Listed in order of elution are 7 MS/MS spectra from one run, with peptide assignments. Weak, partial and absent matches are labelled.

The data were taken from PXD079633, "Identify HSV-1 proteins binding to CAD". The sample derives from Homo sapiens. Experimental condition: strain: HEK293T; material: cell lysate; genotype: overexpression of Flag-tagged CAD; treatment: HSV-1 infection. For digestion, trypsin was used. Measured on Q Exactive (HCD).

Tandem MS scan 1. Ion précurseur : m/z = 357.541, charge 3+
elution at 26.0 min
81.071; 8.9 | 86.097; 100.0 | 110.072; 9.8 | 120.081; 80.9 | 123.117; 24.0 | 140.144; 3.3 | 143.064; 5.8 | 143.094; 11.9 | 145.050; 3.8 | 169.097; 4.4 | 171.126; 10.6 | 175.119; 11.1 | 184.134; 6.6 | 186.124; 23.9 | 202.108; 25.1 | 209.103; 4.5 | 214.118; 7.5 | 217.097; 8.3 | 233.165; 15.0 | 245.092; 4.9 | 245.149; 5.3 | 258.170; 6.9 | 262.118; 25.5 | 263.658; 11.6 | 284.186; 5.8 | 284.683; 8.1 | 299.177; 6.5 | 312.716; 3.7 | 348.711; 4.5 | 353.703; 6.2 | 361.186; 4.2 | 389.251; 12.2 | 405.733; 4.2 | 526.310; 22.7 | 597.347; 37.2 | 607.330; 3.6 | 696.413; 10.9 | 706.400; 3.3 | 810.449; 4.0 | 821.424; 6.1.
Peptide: LFNVAHTLR - 99%
Elemental formula: C49H79N15O12; Observed mass: 1069.601 Da; Specificity: one end was not made by the enzyme
Ions assigned: {"y1": 175.12, "y3": 389.25, "y4": 526.31, "y4 2+": 263.66, "y5": 597.35, "y5 2+": 299.18, "y6": 696.41, "y6 2+": 348.71, "y7 2+": 405.73, "y3-H2O 2+": 186.12, "a2": 233.17, "int(AH)": 209.10, "int(NV)": 214.12, "int(FN)": 262.12, "int(FNV)": 361.19, "imm(L/I)": 86.10, "imm(H)": 110.07, "imm(F)": 120.08}

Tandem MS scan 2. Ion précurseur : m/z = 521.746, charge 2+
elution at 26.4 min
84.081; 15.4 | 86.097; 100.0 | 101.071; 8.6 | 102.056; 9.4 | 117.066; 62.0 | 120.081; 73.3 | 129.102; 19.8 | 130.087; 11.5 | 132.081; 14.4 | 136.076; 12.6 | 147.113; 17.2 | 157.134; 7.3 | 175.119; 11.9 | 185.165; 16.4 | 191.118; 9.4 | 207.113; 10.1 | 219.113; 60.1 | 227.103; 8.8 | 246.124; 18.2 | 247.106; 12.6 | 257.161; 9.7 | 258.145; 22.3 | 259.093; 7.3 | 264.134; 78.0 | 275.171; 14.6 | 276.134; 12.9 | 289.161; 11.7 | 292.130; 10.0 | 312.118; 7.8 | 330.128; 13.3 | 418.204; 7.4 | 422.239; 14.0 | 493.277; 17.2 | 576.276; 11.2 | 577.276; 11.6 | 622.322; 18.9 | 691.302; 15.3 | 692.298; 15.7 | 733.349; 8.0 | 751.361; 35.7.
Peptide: [+57.0215]-SFEEAFQK - 65%
Observed mass: 1041.477 Da
Ions assigned: {"y1": 147.11, "y2": 275.17, "y3": 422.24, "y4": 493.28, "y5": 622.32, "y6": 751.36, "b2": 292.13, "y1-H2O": 129.10, "y1-NH3": 130.09, "y2-H2O": 257.16, "y2-NH3": 258.15, "y6-H2O": 733.35, "a1": 117.07, "a2": 264.13, "int(AF-CO)": 191.12, "int(AF)": 219.11, "int(EE)": 259.09, "int(FQ)": 276.13, "int(EEA-H2O)": 312.12, "int(EEA)": 330.13, "imm(K-NH3)": 84.08, "imm(Q)": 101.07, "imm(E)": 102.06, "imm(F)": 120.08}

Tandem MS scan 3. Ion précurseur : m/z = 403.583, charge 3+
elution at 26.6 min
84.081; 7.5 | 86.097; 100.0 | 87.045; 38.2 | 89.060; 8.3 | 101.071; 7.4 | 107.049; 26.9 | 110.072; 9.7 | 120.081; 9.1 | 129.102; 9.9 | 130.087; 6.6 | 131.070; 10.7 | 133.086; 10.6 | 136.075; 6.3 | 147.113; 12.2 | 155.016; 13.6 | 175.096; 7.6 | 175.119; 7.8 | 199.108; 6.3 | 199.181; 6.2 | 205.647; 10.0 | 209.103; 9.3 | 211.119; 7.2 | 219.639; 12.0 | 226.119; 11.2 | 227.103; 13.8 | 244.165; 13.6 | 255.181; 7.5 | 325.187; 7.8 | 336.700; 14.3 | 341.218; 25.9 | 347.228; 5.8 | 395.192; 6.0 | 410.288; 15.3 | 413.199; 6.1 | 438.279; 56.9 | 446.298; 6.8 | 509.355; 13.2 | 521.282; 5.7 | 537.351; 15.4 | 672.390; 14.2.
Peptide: ARPLVPEVSIK - 99%
Elemental formula: C55H97N15O15; Observed mass: 1207.727 Da; Specificity: one end was not made by the enzyme
Ions assigned: {"y1": 147.11, "y3": 347.23, "y4": 446.30, "y6": 672.39, "y6 2+": 336.70, "b4": 438.28, "b5": 537.35, "y1-H2O": 129.10, "y1-NH3": 130.09, "b2-NH3": 211.12, "a4": 410.29, "a5": 509.36, "int(PE-CO)": 199.11, "int(PE)": 227.10, "imm(K-NH3)": 84.08, "imm(L/I)": 86.10}

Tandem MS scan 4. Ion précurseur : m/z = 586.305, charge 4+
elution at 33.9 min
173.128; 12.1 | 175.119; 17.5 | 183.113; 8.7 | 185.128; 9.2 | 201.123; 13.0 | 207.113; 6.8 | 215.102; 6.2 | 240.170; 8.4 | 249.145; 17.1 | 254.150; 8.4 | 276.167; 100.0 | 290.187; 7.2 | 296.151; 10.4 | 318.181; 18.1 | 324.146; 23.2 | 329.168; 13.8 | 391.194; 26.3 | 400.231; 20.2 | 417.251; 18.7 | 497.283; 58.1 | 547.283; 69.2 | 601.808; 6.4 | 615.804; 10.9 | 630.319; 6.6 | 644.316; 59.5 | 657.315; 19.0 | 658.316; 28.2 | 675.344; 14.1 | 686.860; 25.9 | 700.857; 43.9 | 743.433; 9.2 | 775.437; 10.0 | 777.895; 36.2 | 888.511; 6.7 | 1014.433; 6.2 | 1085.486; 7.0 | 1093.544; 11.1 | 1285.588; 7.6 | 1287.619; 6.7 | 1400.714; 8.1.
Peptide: [+57.0215]-TLHEWLQQHGIPGLQGVDTR - 50%; or TLH[+57.0215]EWLQQHGIPGLQGVDTR - 15%; or TLHE[+57.0215]WLQQHGIPGLQGVDTR - 5%
Observed mass: 2341.191 Da
Ions assigned (first sequence): {"y1": 175.12, "y2": 276.17, "y3": 391.19, "y5": 547.28, "y6": 675.34, "b8": 1093.54, "b9 2+": 615.80, "b10": 1287.62, "b10 2+": 644.32, "b11": 1400.71, "b11 2+": 700.86, "b13 2+": 777.90, "y6-NH3": 658.32, "y6-H2O 2+": 329.17, "b2-H2O": 254.15, "int(VD)": 215.10}

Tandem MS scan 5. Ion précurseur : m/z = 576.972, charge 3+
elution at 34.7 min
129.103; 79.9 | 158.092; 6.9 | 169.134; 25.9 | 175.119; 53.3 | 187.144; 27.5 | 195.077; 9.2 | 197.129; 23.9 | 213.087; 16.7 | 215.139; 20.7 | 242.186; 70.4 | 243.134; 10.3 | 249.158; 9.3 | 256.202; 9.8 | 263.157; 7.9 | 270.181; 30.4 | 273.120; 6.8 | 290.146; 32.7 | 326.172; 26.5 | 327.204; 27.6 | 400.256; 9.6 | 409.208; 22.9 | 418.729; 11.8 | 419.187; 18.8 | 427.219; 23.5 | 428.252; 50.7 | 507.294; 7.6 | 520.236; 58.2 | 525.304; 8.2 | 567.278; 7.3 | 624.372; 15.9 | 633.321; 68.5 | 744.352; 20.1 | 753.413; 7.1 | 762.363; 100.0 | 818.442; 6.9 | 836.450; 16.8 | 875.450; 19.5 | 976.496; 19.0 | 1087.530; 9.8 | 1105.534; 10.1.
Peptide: [+57.0215]-VLGTPVETIELTEDR - 75%
Observed mass: 1727.894 Da
Ions assigned: {"y1": 175.12, "y2": 290.15, "y3": 419.19, "y4": 520.24, "y5": 633.32, "y6": 762.36, "y7": 875.45, "y8": 976.50, "y9": 1105.53, "b2": 270.18, "b3": 327.20, "b4": 428.25, "b5": 525.30, "b6": 624.37, "b7": 753.41, "y1-NH3": 158.09, "y2-NH3": 273.12, "y6-H2O": 744.35, "y9-H2O": 1087.53, "b5-H2O": 507.29, "b8-H2O": 836.45, "a1": 129.10, "a2": 242.19, "a4": 400.26, "int(PV-CO)": 169.13, "int(TI-CO)": 187.14, "int(PV)": 197.13, "int(TI)": 215.14, "int(IE)": 243.13, "int(PVE)": 326.17, "int(TPVE)": 427.22}

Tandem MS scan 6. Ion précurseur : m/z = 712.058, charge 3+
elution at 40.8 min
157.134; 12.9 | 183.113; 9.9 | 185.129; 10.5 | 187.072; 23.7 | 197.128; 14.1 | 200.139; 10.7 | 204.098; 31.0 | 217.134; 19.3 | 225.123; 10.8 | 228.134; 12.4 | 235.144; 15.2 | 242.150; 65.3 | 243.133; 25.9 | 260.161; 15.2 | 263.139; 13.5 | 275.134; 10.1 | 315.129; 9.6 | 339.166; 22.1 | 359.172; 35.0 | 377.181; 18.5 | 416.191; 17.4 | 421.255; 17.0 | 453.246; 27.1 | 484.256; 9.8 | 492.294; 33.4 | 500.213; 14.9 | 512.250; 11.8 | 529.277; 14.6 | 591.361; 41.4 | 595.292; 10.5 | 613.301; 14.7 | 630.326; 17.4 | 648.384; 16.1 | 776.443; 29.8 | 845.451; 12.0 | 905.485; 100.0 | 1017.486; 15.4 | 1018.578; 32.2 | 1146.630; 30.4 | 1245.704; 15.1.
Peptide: AIVHAVGQELQVTGPFNLQL - 99%
Elemental formula: C97H156N26O28; Observed mass: 2133.152 Da; Specificity: one end was not made by the enzyme
Ions assigned: {"y2": 260.16, "b2": 185.13, "b4": 421.26, "b5": 492.29, "b6": 591.36, "b7": 648.38, "b8": 776.44, "b9": 905.49, "b9 2+": 453.25, "b10": 1018.58, "b11": 1146.63, "b12": 1245.70, "y2-H2O": 242.15, "y2-NH3": 243.13, "a2": 157.13, "int(QV-CO)": 200.14, "int(QV)": 228.13, "int(GQE)": 315.13, "int(PFN)": 359.17, "int(GPFN)": 416.19}

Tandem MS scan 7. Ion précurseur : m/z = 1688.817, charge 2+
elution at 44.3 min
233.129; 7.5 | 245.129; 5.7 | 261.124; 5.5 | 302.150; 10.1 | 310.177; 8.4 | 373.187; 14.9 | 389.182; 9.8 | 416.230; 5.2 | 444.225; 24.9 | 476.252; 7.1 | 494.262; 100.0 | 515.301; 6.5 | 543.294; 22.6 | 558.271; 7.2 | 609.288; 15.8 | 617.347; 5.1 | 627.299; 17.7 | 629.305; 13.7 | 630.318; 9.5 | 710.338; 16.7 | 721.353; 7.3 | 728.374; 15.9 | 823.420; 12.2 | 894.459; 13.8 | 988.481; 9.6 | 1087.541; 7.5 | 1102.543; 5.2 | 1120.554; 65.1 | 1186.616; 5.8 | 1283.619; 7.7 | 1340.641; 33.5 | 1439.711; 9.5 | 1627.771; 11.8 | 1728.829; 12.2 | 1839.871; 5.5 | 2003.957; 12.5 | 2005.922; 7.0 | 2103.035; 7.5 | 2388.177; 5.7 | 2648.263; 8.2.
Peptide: GQPFGAAVSTAGEVVFQTGMVGYPEALTDPSYK isolated at M+2 - 99%
Elemental formula: C152H228N36O49S; Observed mass: 3375.619 Da (M+2 peak)
Ions assigned: {"y2": 310.18, "y4": 494.26, "y5": 609.29, "y6": 710.34, "y7": 823.42, "y8": 894.46, "y10": 1120.55, "y11": 1283.62, "y12": 1340.64, "y13": 1439.71, "y15": 1627.77, "y16": 1728.83, "y18": 2003.96, "b6": 558.27, "b7": 629.31, "b8": 728.37, "y4-H2O": 476.25, "y10-H2O": 1102.54, "b27-NH3": 2648.26, "int(YP-CO)": 233.13, "int(PF)": 245.13, "int(YP)": 261.12, "int(PFG)": 302.15, "int(QPF)": 373.19, "int(PFGAA)": 444.23, "int(PFGAAV)": 543.29, "int(PEALTD)": 627.30}